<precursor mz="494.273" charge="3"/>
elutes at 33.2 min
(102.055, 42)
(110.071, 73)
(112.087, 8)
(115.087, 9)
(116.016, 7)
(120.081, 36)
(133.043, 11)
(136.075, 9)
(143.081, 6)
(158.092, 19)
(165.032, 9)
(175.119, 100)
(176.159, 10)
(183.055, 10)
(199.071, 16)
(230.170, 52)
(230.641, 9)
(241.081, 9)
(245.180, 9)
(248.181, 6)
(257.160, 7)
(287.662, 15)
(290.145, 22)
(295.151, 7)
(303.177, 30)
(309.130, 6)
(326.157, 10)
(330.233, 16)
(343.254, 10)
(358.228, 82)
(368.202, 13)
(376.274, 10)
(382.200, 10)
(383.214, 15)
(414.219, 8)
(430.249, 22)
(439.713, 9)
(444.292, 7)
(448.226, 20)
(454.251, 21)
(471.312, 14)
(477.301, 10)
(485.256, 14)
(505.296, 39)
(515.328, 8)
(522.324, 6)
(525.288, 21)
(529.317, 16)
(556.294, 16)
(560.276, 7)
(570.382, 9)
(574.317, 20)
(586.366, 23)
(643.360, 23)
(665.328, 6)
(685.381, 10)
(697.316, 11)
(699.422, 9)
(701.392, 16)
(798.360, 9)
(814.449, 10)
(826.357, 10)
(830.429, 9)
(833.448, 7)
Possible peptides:
#1 [TMT6plex]-EAVNHDAAAVVR - 0.99
Modifications: a TMT 6/10/11-plex tag on the N-terminus; Elemental formula: C60[13C]4H106N19[15N]O20; Explained intensity: 41%; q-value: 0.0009; Protein: Protein zwilch homolog (Zwilch, Q8R060); Protein positions: 323-334; Organism: Mus musculus; Precursor neutral mass: 1479.797 Da
Peak annotations:
imm(E)	102.06
imm(H)	110.07
imm(R-NH3)	112.09
y1-NH3	158.09
y1	175.12
tag ion	230.17
y2-NH3	257.16
b5-NH3^2+	382.20
b2	430.25
b6-NH3^2+	439.71
y4	444.29
b6^2+	448.23
y5	515.33
b3	529.32
y6	586.37
b4	643.36
y7	701.39

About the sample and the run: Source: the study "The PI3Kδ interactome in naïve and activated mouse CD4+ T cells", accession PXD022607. The biological source of the sample is Mus musculus. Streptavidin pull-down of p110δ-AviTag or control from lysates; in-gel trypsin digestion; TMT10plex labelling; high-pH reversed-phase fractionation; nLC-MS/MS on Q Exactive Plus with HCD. Sample details: material: CD4+ T cell blasts; extract: streptavidin affinity purification; mixed: p110δ-AviTag vs control pull-down, unstimulated vs TCR-stimulated. Proteins were subjected to digestion with trypsin. Instrument: Q Exactive Plus (fragmentation by HCD).